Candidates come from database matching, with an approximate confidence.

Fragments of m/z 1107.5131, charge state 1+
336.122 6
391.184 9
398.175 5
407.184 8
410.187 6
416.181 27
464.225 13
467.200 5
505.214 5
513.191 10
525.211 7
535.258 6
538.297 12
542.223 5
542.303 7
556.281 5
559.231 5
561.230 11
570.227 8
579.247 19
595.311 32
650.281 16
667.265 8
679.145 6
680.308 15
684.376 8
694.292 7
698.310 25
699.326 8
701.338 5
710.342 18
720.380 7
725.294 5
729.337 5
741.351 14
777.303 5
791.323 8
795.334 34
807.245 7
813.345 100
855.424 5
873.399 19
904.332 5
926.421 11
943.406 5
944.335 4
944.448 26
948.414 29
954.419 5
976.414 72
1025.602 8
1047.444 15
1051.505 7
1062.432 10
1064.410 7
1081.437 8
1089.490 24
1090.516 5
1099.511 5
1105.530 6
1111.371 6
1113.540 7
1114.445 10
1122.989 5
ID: YAYDGKDYI
Match probability: 50%
Could also be: YAYDGKDYL 50%
Peaks accounted for, assuming the first:
410.187: y3
538.297: y4
595.311: y5
710.342: y6
873.399: y7
944.448: y8
398.175: b3
513.191: b4
570.227: b5
698.310: b6
813.345: b7
976.414: b8
855.424: y7-H2O
926.421: y8-H2O
680.308: b6-H2O
795.334: b7-H2O
542.223: a5
948.414: a8
1089.490: precursor-H2O
1090.516: precursor-NH3
336.122: internal YDG
416.181: internal DGKD

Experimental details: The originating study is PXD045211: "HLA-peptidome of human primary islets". Species of origin: Homo sapiens. The sample: material: pancreatic islets; clinical group: non-diabetic donor; treatment: none (untreated); extract: HLA class I-bound peptides (W6/32 immunoprecipitation). Keep in mind that nobody digested this sample with a protease before measuring it. Instrument = timsTOF SCP.